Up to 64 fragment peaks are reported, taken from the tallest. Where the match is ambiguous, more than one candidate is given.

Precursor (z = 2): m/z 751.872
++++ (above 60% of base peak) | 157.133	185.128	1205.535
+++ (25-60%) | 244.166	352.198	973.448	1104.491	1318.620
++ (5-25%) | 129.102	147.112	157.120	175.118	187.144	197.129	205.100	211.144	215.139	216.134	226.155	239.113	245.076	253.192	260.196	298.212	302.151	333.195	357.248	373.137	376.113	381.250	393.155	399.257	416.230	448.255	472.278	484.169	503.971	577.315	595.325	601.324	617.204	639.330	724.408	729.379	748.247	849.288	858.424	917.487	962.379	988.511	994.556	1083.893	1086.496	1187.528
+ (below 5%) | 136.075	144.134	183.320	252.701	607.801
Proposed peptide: AILTMDEQEDLPK
ID confidence: 0.99
Alternatives: none found
PTMs: none; Molecular formula: C64H107N15O24S; Share of listed intensity explained: 69%; Bond coverage: 11 of 12; Precursor neutral mass: 1501.729 Da; Order not shown by the fragments: A1-I2
Peaks accounted for: a2+ (157.133), y10+ (1205.535), b2+ (185.128), y8+ (973.448), y2+ (244.166), y9+ (1104.491), y11+ (1318.620), y7+ (858.424), int. LT (215.139), y1-H2O+ (129.102), y3+ (357.248), int. DEQ (373.137), b4-H2O+ (381.250), y4+ (472.278), int. LT-CO (187.144), b3+ (298.212), y1+ (147.112), y6+ (729.379), b4+ (399.257), y10-H2O+ (1187.528), y5+ (601.324), y2-H2O+ (226.155), int. LP (211.144), int. LT-H2O (197.129), int. DE (245.076)

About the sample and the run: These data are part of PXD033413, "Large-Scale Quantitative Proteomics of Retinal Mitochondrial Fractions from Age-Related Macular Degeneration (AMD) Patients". This sample is of Homo sapiens origin. Sample details: material: retinal pigment epithelium, organelle-enriched fraction; clinical group: no AMD (Minnesota Grading System stage 1). The peptides come from proteins digested with trypsin. Acquisition was done on Orbitrap Fusion Lumos.